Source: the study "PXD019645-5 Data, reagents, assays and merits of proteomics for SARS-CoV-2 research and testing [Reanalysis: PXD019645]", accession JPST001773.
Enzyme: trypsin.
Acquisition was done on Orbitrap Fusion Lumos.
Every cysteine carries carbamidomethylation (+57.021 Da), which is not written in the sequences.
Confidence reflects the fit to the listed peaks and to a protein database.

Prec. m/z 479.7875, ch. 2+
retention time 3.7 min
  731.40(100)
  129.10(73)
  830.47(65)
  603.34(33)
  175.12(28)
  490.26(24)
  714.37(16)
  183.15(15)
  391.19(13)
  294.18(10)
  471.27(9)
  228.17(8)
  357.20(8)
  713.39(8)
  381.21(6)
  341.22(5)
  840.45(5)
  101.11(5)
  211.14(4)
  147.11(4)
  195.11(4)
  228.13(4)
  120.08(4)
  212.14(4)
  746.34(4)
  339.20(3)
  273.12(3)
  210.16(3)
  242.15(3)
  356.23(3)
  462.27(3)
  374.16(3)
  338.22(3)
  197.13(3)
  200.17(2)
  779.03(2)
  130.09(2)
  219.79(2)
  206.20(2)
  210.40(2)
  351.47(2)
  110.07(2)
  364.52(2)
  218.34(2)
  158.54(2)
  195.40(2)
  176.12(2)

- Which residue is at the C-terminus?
  Arginine (R)

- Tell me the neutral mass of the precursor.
  957.560 Da, calculated as (m/z − 1.00728) × 2.

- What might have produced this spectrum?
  {"KVQLVTDR": "confident, 99%"}

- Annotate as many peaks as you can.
  731.40 = y6, 830.47 = y7, 603.34 = y5, 175.12 = y1, 490.26 = y4, 714.37 = y6-NH3, 391.19 = y3, 471.27 = p-NH3^2+, 228.17 = b2, 357.20 = y6-H2O^2+, 713.39 = y6-H2O, 341.22 = int VQL, 101.11 = a1, 211.14 = b2-NH3, 228.13 = int VQ, 339.20 = b3-NH3, 273.12 = y2-NH3, 210.16 = b2-H2O, 242.15 = int QL, 356.23 = b3, 374.16 = y3-NH3, 338.22 = b3-H2O, 200.17 = a2

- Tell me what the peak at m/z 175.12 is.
  Assignment for m/z 175.12: y1, i.e. the last residue (R), charge 1+.